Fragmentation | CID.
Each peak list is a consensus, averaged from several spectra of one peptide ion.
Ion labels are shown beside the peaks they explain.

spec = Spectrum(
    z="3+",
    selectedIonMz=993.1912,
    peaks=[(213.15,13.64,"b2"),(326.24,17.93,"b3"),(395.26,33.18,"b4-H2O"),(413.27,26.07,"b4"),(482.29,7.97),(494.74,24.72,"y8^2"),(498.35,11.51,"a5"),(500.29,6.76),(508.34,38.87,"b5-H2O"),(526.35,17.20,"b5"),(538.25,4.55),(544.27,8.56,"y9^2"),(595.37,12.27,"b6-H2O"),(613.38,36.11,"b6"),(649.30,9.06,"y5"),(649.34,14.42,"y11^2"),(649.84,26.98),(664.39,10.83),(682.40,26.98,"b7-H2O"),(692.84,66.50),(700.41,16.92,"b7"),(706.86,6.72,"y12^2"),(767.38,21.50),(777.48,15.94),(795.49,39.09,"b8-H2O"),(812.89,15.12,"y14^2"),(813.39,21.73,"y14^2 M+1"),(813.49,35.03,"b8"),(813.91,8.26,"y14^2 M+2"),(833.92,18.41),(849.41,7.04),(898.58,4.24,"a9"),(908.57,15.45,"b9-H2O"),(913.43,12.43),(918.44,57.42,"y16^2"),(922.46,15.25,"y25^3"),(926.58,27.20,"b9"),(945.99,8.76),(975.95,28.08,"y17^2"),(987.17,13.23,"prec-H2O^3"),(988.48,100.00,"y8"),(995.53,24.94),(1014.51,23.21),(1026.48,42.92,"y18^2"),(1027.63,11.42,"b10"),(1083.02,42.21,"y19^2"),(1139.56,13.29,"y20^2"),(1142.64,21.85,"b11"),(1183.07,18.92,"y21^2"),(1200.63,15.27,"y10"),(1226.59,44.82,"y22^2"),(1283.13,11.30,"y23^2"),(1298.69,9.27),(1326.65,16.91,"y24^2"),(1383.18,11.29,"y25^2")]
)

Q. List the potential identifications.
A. VLLSISSLLTDPNPDDPLVPEIAHMYK
Est. probability: 99%
Could also be: none close